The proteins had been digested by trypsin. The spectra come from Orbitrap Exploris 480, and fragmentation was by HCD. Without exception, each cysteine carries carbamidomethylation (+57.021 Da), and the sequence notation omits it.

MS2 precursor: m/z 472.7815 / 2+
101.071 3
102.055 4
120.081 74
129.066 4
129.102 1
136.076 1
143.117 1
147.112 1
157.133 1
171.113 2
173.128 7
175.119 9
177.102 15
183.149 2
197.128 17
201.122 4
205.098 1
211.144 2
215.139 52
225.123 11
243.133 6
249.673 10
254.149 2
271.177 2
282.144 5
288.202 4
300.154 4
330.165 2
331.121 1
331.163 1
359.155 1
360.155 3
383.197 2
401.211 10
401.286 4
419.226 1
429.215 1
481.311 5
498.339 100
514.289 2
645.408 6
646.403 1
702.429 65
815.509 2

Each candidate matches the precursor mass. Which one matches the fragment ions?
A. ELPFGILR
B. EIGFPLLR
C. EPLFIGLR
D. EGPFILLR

B: EIGFPLLR.

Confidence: 99%
Matched peaks:
  175.119 y1
  288.202 y2
  401.286 y3
  498.339 y4
  249.673 y4(2+)
  645.408 y5
  702.429 y6
  815.509 y7
  243.133 b2
  300.154 b3
  271.177 y2-17
  481.311 y4-17
  225.123 b2-18
  282.144 b3-18
  429.215 b4-18
  102.055 a1
  215.139 a2
  143.117 int IG-28
  171.113 int IG
  177.102 int GF-28
  183.149 int PL-28
  205.098 int GF
  211.144 int PL
  120.081 imm F